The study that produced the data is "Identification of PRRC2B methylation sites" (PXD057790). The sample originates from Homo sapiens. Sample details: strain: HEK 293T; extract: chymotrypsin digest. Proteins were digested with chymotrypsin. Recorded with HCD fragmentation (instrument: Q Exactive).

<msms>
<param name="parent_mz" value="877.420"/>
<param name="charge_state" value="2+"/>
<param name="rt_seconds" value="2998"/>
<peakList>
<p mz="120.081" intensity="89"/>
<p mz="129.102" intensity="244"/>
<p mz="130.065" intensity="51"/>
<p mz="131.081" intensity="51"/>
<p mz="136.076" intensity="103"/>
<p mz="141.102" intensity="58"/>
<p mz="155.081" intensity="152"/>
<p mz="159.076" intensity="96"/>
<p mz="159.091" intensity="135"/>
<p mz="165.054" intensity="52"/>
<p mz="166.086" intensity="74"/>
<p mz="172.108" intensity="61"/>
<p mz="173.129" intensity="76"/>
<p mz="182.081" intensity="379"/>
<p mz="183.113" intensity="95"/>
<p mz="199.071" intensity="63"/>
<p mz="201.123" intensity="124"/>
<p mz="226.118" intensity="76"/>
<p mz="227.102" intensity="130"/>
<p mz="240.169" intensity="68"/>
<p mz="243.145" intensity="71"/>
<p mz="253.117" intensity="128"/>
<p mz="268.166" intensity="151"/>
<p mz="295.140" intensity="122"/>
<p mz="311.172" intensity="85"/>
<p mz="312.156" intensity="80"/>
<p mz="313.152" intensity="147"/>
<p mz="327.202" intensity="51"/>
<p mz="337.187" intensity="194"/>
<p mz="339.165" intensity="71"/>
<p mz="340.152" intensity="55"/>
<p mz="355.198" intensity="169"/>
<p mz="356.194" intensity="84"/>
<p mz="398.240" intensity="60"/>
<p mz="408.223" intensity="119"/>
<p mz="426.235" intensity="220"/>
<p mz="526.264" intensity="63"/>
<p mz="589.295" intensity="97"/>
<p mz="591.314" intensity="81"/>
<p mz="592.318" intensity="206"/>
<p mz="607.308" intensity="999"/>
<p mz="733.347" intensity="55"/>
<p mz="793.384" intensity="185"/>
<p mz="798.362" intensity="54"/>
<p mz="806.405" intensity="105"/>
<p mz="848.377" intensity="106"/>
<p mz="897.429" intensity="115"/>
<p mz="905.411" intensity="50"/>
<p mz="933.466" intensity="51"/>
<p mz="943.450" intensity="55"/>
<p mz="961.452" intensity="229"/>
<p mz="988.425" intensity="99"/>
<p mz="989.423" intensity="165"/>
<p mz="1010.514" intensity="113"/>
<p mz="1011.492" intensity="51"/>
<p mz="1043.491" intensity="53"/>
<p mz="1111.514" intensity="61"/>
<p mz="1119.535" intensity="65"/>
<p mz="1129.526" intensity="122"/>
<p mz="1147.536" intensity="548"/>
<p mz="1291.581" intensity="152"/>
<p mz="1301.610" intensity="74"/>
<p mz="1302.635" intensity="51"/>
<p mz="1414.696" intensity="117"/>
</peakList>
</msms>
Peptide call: NKSSATSGDIWPGLSAY
Conf.: 98%
Formula: C77H116N20O27
Calculated mass: 1752.8319 Da
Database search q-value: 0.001
From protein: Bcl-2-associated transcription factor 1 (BCLAF1, Q9NYF8)
Location: 203-219
Species: Homo sapiens
Order not fixed by the main ion series: N1-K2, S3-T6, S7-G8, P12-G13
Assigned peaks:
ion	m/z
y6	607.308
b11	1147.536
y1	182.081
b10	961.452
int. PGLSA	426.235
y7	793.384
int. PGLS	355.198
int. PG	155.081
int. PGL	268.166
b3-NH3	313.152
Imm-W	159.091
y2	253.117
int. LS	201.123
b11-H2O	1129.526
b14	1414.696
b9	848.377
Imm-Y	136.076
b6	589.295
int. SA	159.076
int. LS-H2O	183.113
int. LS-CO	173.129
b2-NH3	226.118
b13	1301.610
b2	243.145
a11	1119.535
y3	340.152
b8	733.347
b10-H2O	943.450
a10	933.466
int. SA-CO	131.081